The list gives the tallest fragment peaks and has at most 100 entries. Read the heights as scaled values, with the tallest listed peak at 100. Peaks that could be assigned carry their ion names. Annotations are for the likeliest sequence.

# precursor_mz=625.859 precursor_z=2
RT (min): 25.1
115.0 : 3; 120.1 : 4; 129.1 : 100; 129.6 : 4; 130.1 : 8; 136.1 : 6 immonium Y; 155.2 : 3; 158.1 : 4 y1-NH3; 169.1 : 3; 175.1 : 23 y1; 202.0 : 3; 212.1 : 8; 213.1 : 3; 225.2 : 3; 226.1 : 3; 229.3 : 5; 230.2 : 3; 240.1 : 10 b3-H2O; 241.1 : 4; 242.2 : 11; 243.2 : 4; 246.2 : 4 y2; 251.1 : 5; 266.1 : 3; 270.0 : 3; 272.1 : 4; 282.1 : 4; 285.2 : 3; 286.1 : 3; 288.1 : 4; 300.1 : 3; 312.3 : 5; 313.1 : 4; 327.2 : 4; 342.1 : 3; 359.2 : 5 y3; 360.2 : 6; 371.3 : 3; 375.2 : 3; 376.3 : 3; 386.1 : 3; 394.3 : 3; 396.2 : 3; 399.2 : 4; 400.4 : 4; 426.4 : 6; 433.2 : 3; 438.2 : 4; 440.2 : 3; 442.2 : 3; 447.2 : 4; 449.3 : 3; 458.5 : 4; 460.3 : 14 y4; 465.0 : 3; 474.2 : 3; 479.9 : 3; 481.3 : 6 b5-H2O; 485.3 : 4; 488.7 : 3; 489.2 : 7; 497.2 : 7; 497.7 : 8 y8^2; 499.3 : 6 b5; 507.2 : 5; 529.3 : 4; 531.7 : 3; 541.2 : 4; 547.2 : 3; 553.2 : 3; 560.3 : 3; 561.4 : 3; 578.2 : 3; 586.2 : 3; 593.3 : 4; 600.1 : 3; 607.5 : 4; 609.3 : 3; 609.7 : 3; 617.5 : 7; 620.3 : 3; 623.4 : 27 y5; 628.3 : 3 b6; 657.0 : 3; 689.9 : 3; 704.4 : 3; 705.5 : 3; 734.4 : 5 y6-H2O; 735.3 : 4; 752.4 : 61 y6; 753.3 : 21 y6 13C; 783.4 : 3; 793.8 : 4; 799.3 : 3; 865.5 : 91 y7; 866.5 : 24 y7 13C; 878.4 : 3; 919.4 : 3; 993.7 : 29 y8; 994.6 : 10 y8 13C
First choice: GSIKIEYTLAR (confident, 99%)
Chemical formula: C56H95N15O17
Intensity explained: 47%
Bonds covered: 8 of 10
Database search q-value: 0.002
Order not shown by the fragments: G1-I3

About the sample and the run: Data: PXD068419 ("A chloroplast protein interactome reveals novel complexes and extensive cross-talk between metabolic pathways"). This sample is of Chlamydomonas reinhardtii origin. Experimental condition: material: cells; genotype: expressing Venus-3xFLAG-tagged chloroplast protein; treatment: anti-FLAG affinity purification; medium: TP medium, air bubbling, 150 umol photons m-2 s-1 light; extract: FLAG pull-down eluate, in-gel tryptic digest. Peptides were generated by digestion with trypsin. Spectra were acquired on Orbitrap Fusion Lumos. Low-resolution MS/MS; allow 0.5 m/z on fragment masses.